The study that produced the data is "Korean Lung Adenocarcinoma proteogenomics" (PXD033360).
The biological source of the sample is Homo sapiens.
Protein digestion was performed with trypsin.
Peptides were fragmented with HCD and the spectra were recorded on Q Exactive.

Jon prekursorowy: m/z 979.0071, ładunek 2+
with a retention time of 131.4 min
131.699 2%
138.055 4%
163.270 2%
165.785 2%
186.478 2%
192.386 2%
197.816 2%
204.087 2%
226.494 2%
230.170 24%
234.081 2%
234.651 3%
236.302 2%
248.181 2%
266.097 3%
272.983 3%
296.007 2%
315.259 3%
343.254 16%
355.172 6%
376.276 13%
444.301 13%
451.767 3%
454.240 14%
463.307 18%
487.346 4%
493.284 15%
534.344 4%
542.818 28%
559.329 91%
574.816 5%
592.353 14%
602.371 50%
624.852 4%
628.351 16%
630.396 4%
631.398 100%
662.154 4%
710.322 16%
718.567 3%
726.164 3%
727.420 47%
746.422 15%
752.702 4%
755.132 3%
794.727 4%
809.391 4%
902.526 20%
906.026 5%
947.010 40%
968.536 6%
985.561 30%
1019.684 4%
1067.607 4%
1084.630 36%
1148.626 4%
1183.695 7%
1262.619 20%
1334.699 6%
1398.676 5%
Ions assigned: 376.276 y1+ | 463.307 y2+ | 534.344 y3+ | 631.398 y4+ | 746.422 y5+ | 902.526 y6+ | 451.767 y6++ | 1148.626 y8+ | 574.816 y8++ | 343.254 b1+ | 444.301 b2+ | 559.329 b3+ | 710.322 b4+ | 809.391 b5+ | 985.561 y7-CH4SO+ | 1084.630 y8-CH4SO+ | 542.818 y8-CH4SO++ | 1183.695 y9-CH4SO+ | 1334.699 y10-CH4SO+ | 1262.619 b9-CH4SO+ | 315.259 a1+ | 947.010 prec-CH4SO++ | 230.170 tag ion
Candidate: [TMT6plex]-LTDC[Trioxidation]VVM[Oxidation]RDPASK[TMT6plex] [fairly high, 90%]
Mods: a TMT 6/10/11-plex tag on the N-terminus, trioxidation on C4, oxidation on M7 and a TMT 6/10/11-plex tag on K13 | Elemental formula: C75[13C]8H143N19[15N]2O28S2 | Monoisotopic mass: 1956.0062 Da | Mass error: -3.3 ppm | Matched intensity: 67% | Backbone bonds with an ion: 11 of 12 | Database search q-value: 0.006 | Neutral mass: 1956.000 Da | Residues whose order the peaks leave open: V6-M7